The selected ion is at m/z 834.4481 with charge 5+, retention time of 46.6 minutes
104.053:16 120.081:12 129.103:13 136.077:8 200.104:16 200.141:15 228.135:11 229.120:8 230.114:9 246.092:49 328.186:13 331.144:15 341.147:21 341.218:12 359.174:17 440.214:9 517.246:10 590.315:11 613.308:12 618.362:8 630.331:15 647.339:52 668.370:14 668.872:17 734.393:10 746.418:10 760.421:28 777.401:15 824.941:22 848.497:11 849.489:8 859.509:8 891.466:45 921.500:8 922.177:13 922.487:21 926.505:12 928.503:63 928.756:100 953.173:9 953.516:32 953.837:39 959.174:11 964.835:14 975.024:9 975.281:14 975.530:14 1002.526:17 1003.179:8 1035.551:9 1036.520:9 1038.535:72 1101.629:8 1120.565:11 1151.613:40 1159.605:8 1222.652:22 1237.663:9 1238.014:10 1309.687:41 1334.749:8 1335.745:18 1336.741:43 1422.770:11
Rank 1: GDVSVPVEMDKILPEKIQEMSLEEISGIELIQGNKTAK
Chance of being right: 30%
Alternatives: GDVSVPVEMDKIIPEKIQEMSLEEISGIELIQGNKTAK, 30%; anything else, 40%
The I/L forms fit the peaks equally well.
Annotation, taking the likeliest candidate: immonium M 104.053; y1-18 129.103; y2-18 200.141; b4-18 341.147; b5-18 440.214; y6 618.362; y7 746.418; y8 859.509; y10 1101.629; y21^2+ 1159.605; y33^3+ 1237.663
Another precursor seems to contribute: MNISALFMIGGDGTLK (2+), giving b2 246.092; b3 359.174; b5 517.246; y6 590.315; b6 630.331; y7 647.339; y8 760.421; b7 777.401; y9 891.466; y10 1038.535; y11 1151.613; y12 1222.652; y13 1309.687; y14 1422.770

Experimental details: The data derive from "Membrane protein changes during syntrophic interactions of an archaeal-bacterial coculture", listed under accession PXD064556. The study's record names Nitratidesulfovibrio vulgaris str. Hildenborough and Methanococcus maripaludis S2. Conditions of this sample: material: whole cells; medium: CCMA medium, anaerobic, 37 °C; time: stationary phase. The peptides come from proteins digested with trypsin. Spectra were recorded on Orbitrap Exploris 480 using HCD fragmentation.